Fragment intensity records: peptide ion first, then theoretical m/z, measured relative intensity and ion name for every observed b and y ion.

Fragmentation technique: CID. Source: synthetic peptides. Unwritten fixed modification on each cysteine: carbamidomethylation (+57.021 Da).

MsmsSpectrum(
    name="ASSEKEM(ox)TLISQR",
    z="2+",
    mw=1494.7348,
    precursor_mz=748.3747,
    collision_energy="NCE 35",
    peaks=[(246.1084,1,"b3"),(303.1775,7,"y2"),(316.6479,1,"b6²⁺"),(359.2163,1,"y6²⁺"),(375.1510,10,"b4"),(390.1656,89,"b7²⁺"),(390.2096,89,"y3"),(497.2315,1,"b9²⁺"),(497.2553,1,"y8²⁺"),(503.2460,61,"b5"),(503.2936,61,"y4"),(561.3028,48,"y9²⁺"),(597.2896,2,"b11²⁺"),(616.3777,34,"y5"),(625.8241,18,"y10²⁺"),(632.2886,29,"b6"),(661.3188,7,"b12²⁺"),(669.3401,49,"y11²⁺"),(712.8561,15,"y12²⁺"),(779.3240,9,"b7"),(864.4608,43,"y7"),(880.3717,6,"b8"),(993.4557,100,"b9"),(993.5034,100,"y8"),(1106.5398,38,"b10"),(1121.5983,17,"y9"),(1193.5718,4,"b11"),(1250.6409,3,"y10"),(1321.6304,6,"b12"),(1337.6730,2,"y11"),(1424.7050,1,"y12")]
)

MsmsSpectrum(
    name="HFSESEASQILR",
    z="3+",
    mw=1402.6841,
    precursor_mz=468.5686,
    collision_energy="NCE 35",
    peaks=[(143.0709,1,"b2²⁺"),(144.6051,1,"y2²⁺"),(175.1190,17,"y1"),(201.1472,5,"y3²⁺"),(251.1082,4,"b4²⁺"),(265.1765,6,"y4²⁺"),(285.1346,2,"b2"),(288.2030,58,"y2"),(294.6243,4,"b5²⁺"),(308.6925,32,"y5²⁺"),(344.2110,31,"y6²⁺"),(359.1456,18,"b6²⁺"),(372.1666,2,"b3"),(394.6641,100,"b7²⁺"),(401.2871,58,"y3"),(408.7323,6,"y7²⁺"),(438.1801,73,"b8²⁺"),(452.2484,17,"y8²⁺"),(501.2092,12,"b4"),(502.2094,28,"b9²⁺"),(516.7697,1,"y9²⁺"),(529.3456,44,"y4"),(558.7515,95,"b10²⁺"),(560.2856,6,"y10²⁺"),(588.2413,10,"b5"),(615.2935,59,"b11²⁺"),(616.3777,59,"y5"),(687.4148,17,"y6"),(717.2839,37,"b6"),(788.3210,22,"b7"),(816.4574,1,"y7"),(875.3530,2,"b8"),(1003.4116,9,"b9"),(1116.4956,2,"b10")]
)

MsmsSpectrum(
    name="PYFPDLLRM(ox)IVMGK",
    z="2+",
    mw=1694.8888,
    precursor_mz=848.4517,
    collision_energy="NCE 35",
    peaks=[(261.1234,26,"b2"),(335.1747,34,"y3"),(408.1918,42,"b3"),(434.2432,22,"y4"),(482.2775,1,"y8²⁺"),(501.7740,3,"b8²⁺"),(505.2445,6,"b4"),(538.8196,11,"y9²⁺"),(547.3272,23,"y5"),(575.2917,16,"b9²⁺"),(596.3331,6,"y10²⁺"),(620.2715,31,"b5"),(631.8337,49,"b10²⁺"),(644.8594,62,"y11²⁺"),(681.3679,54,"b11²⁺"),(694.3626,20,"y6"),(718.3936,100,"y12²⁺"),(733.3555,16,"b6"),(746.8882,11,"b12²⁺"),(775.3989,22,"b13²⁺"),(799.9253,42,"y13²⁺"),(963.5478,12,"y8"),(1002.5407,17,"b8"),(1076.6318,42,"y9"),(1149.5762,4,"b9"),(1191.6588,13,"y10"),(1262.6602,23,"b10"),(1288.7115,74,"y11"),(1361.7286,70,"b11"),(1435.7800,18,"y12"),(1492.7690,40,"b12"),(1549.7905,12,"b13"),(1598.8433,1,"y13")]
)

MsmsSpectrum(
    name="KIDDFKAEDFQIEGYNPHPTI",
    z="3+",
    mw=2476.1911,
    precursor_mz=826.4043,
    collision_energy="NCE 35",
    peaks=[(233.1496,1,"y2"),(234.1343,1,"y4²⁺"),(242.1863,1,"b2"),(310.1579,1,"b5²⁺"),(330.2024,20,"y3"),(357.2133,6,"b3"),(374.2054,2,"b6²⁺"),(421.2138,1,"y7²⁺"),(467.2613,14,"y4"),(472.2402,18,"b4"),(474.2453,3,"b8²⁺"),(514.2458,1,"y9²⁺"),(531.7587,12,"b9²⁺"),(564.3140,33,"y5"),(605.2930,5,"b10²⁺"),(619.3086,17,"b5"),(634.8171,3,"y11²⁺"),(669.3223,32,"b11²⁺"),(678.3569,17,"y6"),(708.3513,12,"y12²⁺"),(725.8643,71,"b12²⁺"),(747.4036,11,"b6"),(790.3856,65,"b13²⁺"),(818.4407,6,"b7"),(830.3861,1,"y14²⁺"),(841.4203,17,"y7"),(898.4418,93,"y8"),(900.4280,43,"b15²⁺"),(929.9521,5,"y16²⁺"),(947.4833,11,"b8"),(957.4494,53,"b16²⁺"),(1003.4863,36,"y17²⁺"),(1005.9758,3,"b17²⁺"),(1027.4844,100,"y9"),(1060.9999,15,"y18²⁺"),(1062.5103,17,"b9"),(1074.5052,89,"b18²⁺"),(1118.5133,27,"y19²⁺"),(1140.5684,47,"y10"),(1173.5555,5,"b20²⁺"),(1175.0553,44,"y20²⁺"),(1209.5786,12,"b10"),(1268.6270,5,"y11"),(1337.6372,7,"b11"),(1415.6954,6,"y12"),(1450.7213,2,"b12"),(1530.7223,1,"y13"),(1579.7639,1,"b13"),(1636.7853,1,"b14"),(1659.7649,1,"y14"),(1730.8020,1,"y15"),(1799.8486,1,"b15"),(1913.8916,1,"b16")]
)

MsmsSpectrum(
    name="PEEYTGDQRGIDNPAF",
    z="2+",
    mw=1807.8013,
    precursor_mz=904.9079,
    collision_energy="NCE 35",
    peaks=[(334.1761,25,"y3"),(356.1452,12,"b3"),(445.2299,1,"y8²⁺"),(448.2191,18,"y4"),(509.2592,1,"y9²⁺"),(519.2086,8,"b4"),(563.2460,3,"y5"),(567.2465,3,"b10²⁺"),(595.2834,2,"y11²⁺"),(620.2562,7,"b5"),(623.7886,3,"b11²⁺"),(645.8073,2,"y12²⁺"),(676.3301,4,"y6"),(677.2777,3,"b6"),(681.3021,14,"b12²⁺"),(727.3389,4,"y13²⁺"),(733.3515,10,"y7"),(738.3235,30,"b13²⁺"),(786.8499,33,"b14²⁺"),(792.3046,56,"b7"),(822.3685,100,"b15²⁺"),(856.3815,6,"y15²⁺"),(889.4526,9,"y8"),(920.3632,2,"b8"),(1017.5112,53,"y9"),(1076.4644,19,"b9"),(1132.5382,7,"y10"),(1133.4858,7,"b10"),(1189.5596,33,"y11"),(1246.5698,38,"b11"),(1290.6073,27,"y12"),(1361.5968,74,"b12"),(1453.6707,13,"y13"),(1475.6398,63,"b13"),(1582.7133,8,"y14"),(1643.7296,1,"b15"),(1711.7559,1,"y15")]
)

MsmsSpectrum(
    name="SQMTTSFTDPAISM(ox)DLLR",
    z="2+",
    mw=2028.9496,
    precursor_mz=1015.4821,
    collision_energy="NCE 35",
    peaks=[(288.2030,1,"y2"),(347.1384,3,"b3"),(401.2871,4,"y3"),(448.1860,2,"b4"),(516.2813,6,"y9²⁺"),(516.3140,6,"y4"),(549.2337,3,"b5"),(624.3187,1,"y11²⁺"),(636.2657,5,"b6"),(663.3494,7,"y5"),(741.3689,1,"y13²⁺"),(750.3815,70,"y6"),(783.3342,10,"b7"),(791.8927,2,"y14²⁺"),(842.4166,4,"y15²⁺"),(863.4655,15,"y7"),(884.3818,10,"b8"),(907.9368,8,"y16²⁺"),(934.5026,5,"y8"),(971.9661,4,"y17²⁺"),(999.4088,37,"b9"),(1031.5554,100,"y9"),(1096.4615,1,"b10"),(1146.5823,40,"y10"),(1167.4987,5,"b11"),(1247.6300,50,"y11"),(1280.5828,33,"b12"),(1367.6147,2,"b13"),(1394.6985,23,"y12"),(1481.7305,20,"y13"),(1514.6501,2,"b14"),(1582.7781,9,"y14"),(1629.6771,1,"b15"),(1683.8258,5,"y15"),(1742.7611,3,"b16"),(1814.8663,1,"y16"),(1855.8452,5,"b17")]
)

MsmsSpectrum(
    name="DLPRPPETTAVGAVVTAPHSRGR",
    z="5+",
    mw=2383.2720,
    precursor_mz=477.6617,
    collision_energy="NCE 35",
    peaks=[(159.0960,1,"y4³⁺"),(175.1190,1,"y1"),(229.1183,4,"b2"),(232.1404,1,"y2"),(237.1333,1,"y6³⁺"),(238.1404,1,"y4²⁺"),(290.1661,1,"b5²⁺"),(294.4949,1,"y8³⁺"),(326.1711,1,"b3"),(327.5177,1,"y9³⁺"),(338.6925,1,"b6²⁺"),(355.1963,1,"y6²⁺"),(360.5405,1,"y10³⁺"),(384.2195,1,"y11³⁺"),(388.2415,1,"y3"),(390.7148,1,"y7²⁺"),(403.2138,1,"b7²⁺"),(403.2267,1,"y12³⁺"),(436.2495,1,"y13³⁺"),(453.7376,1,"b8²⁺"),(459.9285,1,"y14³⁺"),(482.2722,1,"b4"),(504.2614,1,"b9²⁺"),(527.2936,1,"y16³⁺"),(540.3071,100,"y10²⁺"),(570.3078,1,"y17³⁺"),(575.8256,1,"y11²⁺"),(579.3250,1,"b5"),(589.3142,2,"b11²⁺"),(602.6588,1,"y18³⁺"),(604.3364,3,"y12²⁺"),(612.3325,1,"y5"),(617.8250,1,"b12²⁺"),(635.0096,1,"y19³⁺"),(637.3425,1,"b19³⁺"),(653.3435,3,"b13²⁺"),(653.8705,3,"y13²⁺"),(666.3532,1,"b20³⁺"),(676.3777,1,"b6"),(689.3891,1,"y14²⁺"),(702.8777,1,"b14²⁺"),(709.3853,1,"y6"),(718.3869,1,"b21³⁺"),(719.3943,1,"y21³⁺"),(737.3940,1,"b22³⁺"),(739.9130,1,"y15²⁺"),(752.4119,1,"b15²⁺"),(780.4224,1,"y7"),(790.4368,1,"y16²⁺"),(802.9358,1,"b16²⁺"),(805.4203,1,"b7"),(838.4543,1,"b17²⁺"),(854.9581,1,"y17²⁺"),(881.4700,1,"y8"),(906.4680,1,"b8"),(955.5101,1,"b19²⁺"),(980.5385,1,"y9"),(1007.5156,1,"b9"),(1078.5527,1,"b10"),(1078.5878,1,"y21²⁺"),(1079.6068,1,"y10"),(1177.6212,1,"b11"),(1305.6797,1,"b13"),(1306.7339,1,"y13")]
)

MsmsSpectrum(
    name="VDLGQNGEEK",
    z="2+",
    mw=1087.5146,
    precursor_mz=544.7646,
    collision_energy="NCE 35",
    peaks=[(215.1026,15,"b2"),(276.1554,7,"y2"),(328.1867,16,"b3"),(352.6641,1,"y6²⁺"),(381.1748,2,"y7²⁺"),(385.2082,4,"b4"),(405.1980,3,"y3"),(437.7169,100,"y8²⁺"),(462.2195,13,"y4"),(495.2303,14,"y9²⁺"),(513.2667,31,"b5"),(576.2624,28,"y5"),(627.3097,7,"b6"),(684.3311,2,"b7"),(704.3210,17,"y6"),(761.3424,75,"y7"),(813.3737,6,"b8"),(874.4265,49,"y8"),(942.4163,12,"b9"),(989.4534,11,"y9")]
)